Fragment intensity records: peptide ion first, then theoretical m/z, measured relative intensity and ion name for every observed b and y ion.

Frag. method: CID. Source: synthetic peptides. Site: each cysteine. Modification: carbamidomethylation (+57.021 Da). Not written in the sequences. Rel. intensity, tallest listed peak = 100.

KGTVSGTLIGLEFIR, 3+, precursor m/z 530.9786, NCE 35
175.119 8 y1
282.661 2 y4(2+)
288.203 16 y2
339.203 11 y5(2+)
367.713 30 y6(2+)
372.716 11 b8(2+)
386.240 3 b4
424.255 40 y7(2+)
429.258 52 b9(2+)
435.271 60 y3
457.769 35 b10(2+)
473.272 2 b5
480.797 4 y8(2+)
514.311 55 b11(2+)
559.832 1 y10(2+)
564.314 84 y4
578.832 43 b12(2+)
603.348 1 y11(2+)
631.341 9 b7
652.366 20 b13(2+)
652.882 18 y12(2+)
677.398 29 y5
708.909 17 b14(2+)
731.917 1 y14(2+)
734.420 100 y6
744.425 77 b8
847.504 12 y7
857.509 28 b9
914.531 22 b10
1027.615 2 b11

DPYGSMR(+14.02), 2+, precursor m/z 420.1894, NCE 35
189.135 15 y1
213.087 17 b2
314.150 64 y5(2+)
320.175 22 y2
362.676 45 y6(2+)
376.150 47 b3
407.207 18 y3
433.172 7 b4
464.229 100 y4
520.204 4 b5
627.292 59 y5
651.244 23 b6

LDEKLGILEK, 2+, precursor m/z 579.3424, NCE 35
229.118 15 b2
276.155 11 y2
328.684 2 b6(2+)
336.718 9 y6(2+)
358.161 11 b3
389.239 28 y3
400.766 11 y7(2+)
441.768 7 b8(2+)
465.287 100 y8(2+)
486.256 15 b4
502.324 9 y4
506.290 2 b9(2+)
522.800 76 y9(2+)
559.345 85 y5
599.340 22 b5
656.361 7 b6
672.429 93 y6
769.445 22 b7
800.524 35 y7
882.529 20 b8
929.567 26 y8
1011.572 26 b9
1044.594 7 y9

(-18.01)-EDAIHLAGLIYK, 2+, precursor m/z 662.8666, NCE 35
298.103 1 b3
310.176 29 y2
411.187 2 b4
423.260 12 y3
457.777 74 y8(2+)
514.319 7 y9(2+)
536.344 5 y4
548.246 100 b5
549.837 21 y10(2+)
593.366 29 y5
607.351 1 y11(2+)
732.367 28 b7
777.487 73 y7
789.389 10 b8
902.473 33 b9
914.546 54 y8
1015.557 45 b10
1178.620 18 b11

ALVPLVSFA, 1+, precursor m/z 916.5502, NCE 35
381.250 4 b4
423.224 2 y4
494.334 15 b5
593.402 40 b6
633.361 100 y6
680.434 17 b7
732.429 9 y7
827.503 54 b8

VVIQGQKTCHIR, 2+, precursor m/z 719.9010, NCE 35
288.203 4 y2
312.228 4 b3
425.262 7 y3
427.758 3 b8(2+)
440.287 2 b4
497.308 3 b5
500.261 9 y8(2+)
564.291 11 y9(2+)
576.303 2 b10(2+)
585.293 21 y4
620.833 100 y10(2+)
625.367 5 b6
632.845 2 b11(2+)
670.367 9 y11(2+)
686.340 40 y5
753.462 2 b7
814.435 24 y6
854.509 7 b8
942.494 13 y7
999.515 58 y8
1014.540 2 b9
1127.574 20 y9
1151.599 5 b10
1240.658 7 y10
1264.683 10 b11

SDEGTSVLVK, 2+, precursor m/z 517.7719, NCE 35
147.113 3 y1
203.066 49 b2
246.181 14 y2
332.109 30 b3
359.265 24 y3
389.130 7 b4
416.742 14 y8(2+)
458.334 9 y4
474.256 6 y9(2+)
490.178 14 b5
545.366 41 y5
577.210 3 b6
646.413 25 y6
676.278 7 b7
703.435 100 y7
789.362 9 b8
832.477 91 y8
888.431 24 b9
947.504 1 y9

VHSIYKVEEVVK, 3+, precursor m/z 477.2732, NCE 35
147.113 4 y1
173.128 1 y3(2+)
237.135 40 b2
246.181 3 y2
324.167 3 b3
345.250 4 y3
351.705 13 y6(2+)
364.708 3 b6(2+)
414.242 4 b7(2+)
415.753 5 y7(2+)
437.251 2 b4
497.284 11 y8(2+)
543.285 3 b9(2+)
553.826 14 y9(2+)
592.819 7 b10(2+)
597.342 100 y10(2+)
600.314 8 b5
603.335 20 y5
642.353 11 b11(2+)
665.872 10 y11(2+)
702.403 19 y6
728.409 5 b6
830.498 3 y7
993.562 3 y8

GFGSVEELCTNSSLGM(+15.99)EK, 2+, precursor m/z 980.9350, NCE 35
423.191 4 y3
448.219 2 b5
480.212 29 y4
577.262 3 b6
593.296 13 y5
680.328 18 y6
706.304 7 b7
757.329 3 y13(2+)
767.360 26 y7
806.863 4 y14(2+)
819.388 22 b8
850.379 2 y15(2+)
878.890 6 y16(2+)
881.403 27 y8
952.424 2 y17(2+)
1080.467 8 b10
1142.482 100 y10
1194.510 8 b11
1255.566 50 y11
1281.542 7 b12
1368.574 5 b13
1384.608 36 y12
1481.658 9 b14
1513.651 37 y13
1538.679 2 b15
1612.719 4 y14
1685.715 3 b16
1814.757 4 b17

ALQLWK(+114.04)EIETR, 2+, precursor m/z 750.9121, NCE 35
276.167 37 y2
313.187 27 b3
405.209 48 y3
426.271 24 b4
445.241 4 y6(2+)
492.269 1 b7(2+)
518.293 32 y4
538.280 9 y7(2+)
594.822 19 y8(2+)
612.350 34 b5
613.332 7 b9(2+)
647.336 63 y5
658.852 31 y9(2+)
663.856 2 b10(2+)
715.394 13 y10(2+)
854.488 23 b6
889.474 90 y6
983.531 15 b7
1075.553 100 y7
1096.615 41 b8
1188.637 48 y8
1225.658 29 b9
1316.696 5 y9
1326.705 10 b10

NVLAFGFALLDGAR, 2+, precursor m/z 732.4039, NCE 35
214.119 3 b2
246.156 6 y2
303.178 26 y3
327.203 36 b3
358.208 4 y7(2+)
398.240 31 b4
418.204 60 y4
531.289 70 y5
533.788 3 y10(2+)
545.308 29 b5
569.306 11 y11(2+)
602.330 18 b6
625.848 71 y12(2+)
644.373 49 y6
675.382 10 y13(2+)
715.410 60 y7
749.398 14 b7
820.435 36 b8
862.478 39 y8
919.500 100 y9
933.519 58 b9
1046.603 58 b10
1066.568 93 y10
1137.605 71 y11
1161.630 18 b11
1218.652 10 b12
1250.689 38 y12
1289.689 18 b13